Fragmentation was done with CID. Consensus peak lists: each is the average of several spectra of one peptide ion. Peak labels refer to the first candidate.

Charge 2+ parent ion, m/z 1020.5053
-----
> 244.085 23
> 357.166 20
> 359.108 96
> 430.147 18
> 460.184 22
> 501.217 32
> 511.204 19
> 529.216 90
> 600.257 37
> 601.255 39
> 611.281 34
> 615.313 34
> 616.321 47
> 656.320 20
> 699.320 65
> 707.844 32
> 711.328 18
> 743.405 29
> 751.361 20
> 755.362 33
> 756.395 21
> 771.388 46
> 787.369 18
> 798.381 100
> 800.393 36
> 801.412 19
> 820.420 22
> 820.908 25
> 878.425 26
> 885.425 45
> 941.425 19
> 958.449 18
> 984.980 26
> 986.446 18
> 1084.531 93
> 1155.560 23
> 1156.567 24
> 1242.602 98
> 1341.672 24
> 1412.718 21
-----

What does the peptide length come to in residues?
Residue count: 20.

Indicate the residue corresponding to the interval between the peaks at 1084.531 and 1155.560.
Observed 71.029, residue mass 71.037, matched to alanine (A).

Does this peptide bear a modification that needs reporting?
Yes. Modification entry: deamidation on N4.

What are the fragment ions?
798.38 b9; 1242.60 y11; 1084.53 y9; 529.22 b6; 699.32 b8; 885.43 b10; 615.31 y5; 611.28 b7-NH3; 743.41 y6; 984.98 y19^2; 820.91 y16^2 isotope; 1341.67 y12; 1156.57 y10 isotope; 1155.56 y10; 820.42 y16^2; 1412.72 y13; 756.40 y14^2; 511.20 b6-H2O

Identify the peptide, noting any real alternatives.
AVDN[Deamidated]GAVAVSAPEDKPWGQK
How sure: confident, 99%
Alternatives: none